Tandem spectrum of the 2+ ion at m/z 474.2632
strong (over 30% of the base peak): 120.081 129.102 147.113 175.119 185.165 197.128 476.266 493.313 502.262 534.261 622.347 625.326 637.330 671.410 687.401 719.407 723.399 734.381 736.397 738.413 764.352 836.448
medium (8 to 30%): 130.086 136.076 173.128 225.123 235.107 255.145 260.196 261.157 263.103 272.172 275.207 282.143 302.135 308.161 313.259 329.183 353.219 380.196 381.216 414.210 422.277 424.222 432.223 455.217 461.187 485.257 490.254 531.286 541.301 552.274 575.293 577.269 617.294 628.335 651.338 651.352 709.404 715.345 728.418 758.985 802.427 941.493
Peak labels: y1 at 147.113, y2 at 275.207, y3 at 422.277, y4 at 493.313, y6 at 723.399, b2 at 225.123, b4 at 455.217, y1-H2O at 129.102, y1-NH3 at 130.086, b3-H2O at 308.161, a2 at 197.128, int(TEA) at 302.135, immonium F at 120.081
Candidate: (pyro)-QITEAFKK - 0.99
Modified residues: cyclisation to pyroglutamate on the N-terminus
Molecular formula: C44H70N10O13
Calculated monoisotopic mass: 946.5124 Da
Share of listed intensity explained: 23%
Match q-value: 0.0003
Protein match: Galactokinase (CHLRE_17g732300v5, A0A2K3CR25)
Protein positions: 38-45
Observed mass: 946.512 Da
Residues the ladder does not order: Q1-I2, T3-E4

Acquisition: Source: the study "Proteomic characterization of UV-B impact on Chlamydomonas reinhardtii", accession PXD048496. The sample was taken from Chlamydomonas reinhardtii. Experimental condition: material: cells, membrane-enriched pellet; treatment: control (UV-B blocked); time: 16 h; medium: High Salt Medium. Digestion was done with trypsin. The peptides were measured on Q Exactive HF.